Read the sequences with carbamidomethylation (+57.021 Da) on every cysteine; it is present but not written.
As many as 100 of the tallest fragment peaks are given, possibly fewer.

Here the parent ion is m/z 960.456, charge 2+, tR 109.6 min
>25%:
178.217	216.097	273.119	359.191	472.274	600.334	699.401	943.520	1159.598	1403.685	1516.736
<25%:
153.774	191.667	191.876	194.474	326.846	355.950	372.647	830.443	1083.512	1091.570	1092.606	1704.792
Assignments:
ion	m/z
y3	359.191
y4	472.274
y5	600.334
y6	699.401
y7	830.443
y8	943.520
y10	1159.598
y12	1403.685
y13	1516.736
y15	1704.792
b2	216.097
b3	273.119
Likeliest peptide: SQGMLDESELMVQLPDK, probability 99%
Modifications: none
Chemical formula: C80H134N20O30S2
Calculated monoisotopic mass: 1918.9016 Da
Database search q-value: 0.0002
Protein's organism: Homo sapiens
Measured neutral mass: 1918.897 Da
Order not shown by the fragments: S1-Q2, D6-E7, S8-E9, P15-K17

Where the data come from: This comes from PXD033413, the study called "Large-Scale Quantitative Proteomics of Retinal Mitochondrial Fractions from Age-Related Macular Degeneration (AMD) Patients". The sample was sourced from Homo sapiens. Recorded for this sample: material: retinal pigment epithelium, organelle-enriched fraction; clinical group: early AMD (Minnesota Grading System stage 2). Enzyme used for proteolysis: trypsin. The mass spectrometer was Orbitrap Fusion Lumos.